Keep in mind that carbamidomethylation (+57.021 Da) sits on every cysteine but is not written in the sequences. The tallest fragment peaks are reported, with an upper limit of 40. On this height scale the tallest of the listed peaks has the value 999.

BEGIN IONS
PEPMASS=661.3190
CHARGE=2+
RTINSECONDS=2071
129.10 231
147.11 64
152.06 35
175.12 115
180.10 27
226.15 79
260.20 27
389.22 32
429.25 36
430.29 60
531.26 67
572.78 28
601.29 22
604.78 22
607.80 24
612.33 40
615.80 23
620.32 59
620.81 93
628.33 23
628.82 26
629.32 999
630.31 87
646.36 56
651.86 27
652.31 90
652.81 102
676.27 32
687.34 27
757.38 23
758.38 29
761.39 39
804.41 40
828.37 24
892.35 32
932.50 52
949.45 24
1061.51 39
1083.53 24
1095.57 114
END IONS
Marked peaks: {"175.12": "y1", "430.29": "y3", "646.36": "y5", "761.39": "y6", "1061.51": "y8", "531.26": "y8++", "604.78": "y9++", "676.27": "b5", "892.35": "b7", "572.78": "y9-CH4SO++", "629.32": "prec-CH4SO++", "652.31": "prec-H2O++", "652.81": "prec-NH3++"}
Assignment: IM(+15.99)YHDTDVRR, probability 0.99
Formula: C55H88N18O18S | Calculated monoisotopic mass: 1320.6245 Da | Precursor error: -0.8 ppm | Explained intensity: 56% | Bonds covered: 6 of 9 | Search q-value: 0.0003 | Observed mass: 1320.623 Da

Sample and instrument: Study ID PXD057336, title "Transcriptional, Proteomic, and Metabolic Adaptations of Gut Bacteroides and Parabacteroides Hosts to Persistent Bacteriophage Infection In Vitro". Digestion enzyme: trypsin. Instrument = Orbitrap Exploris 480; fragmentation = HCD.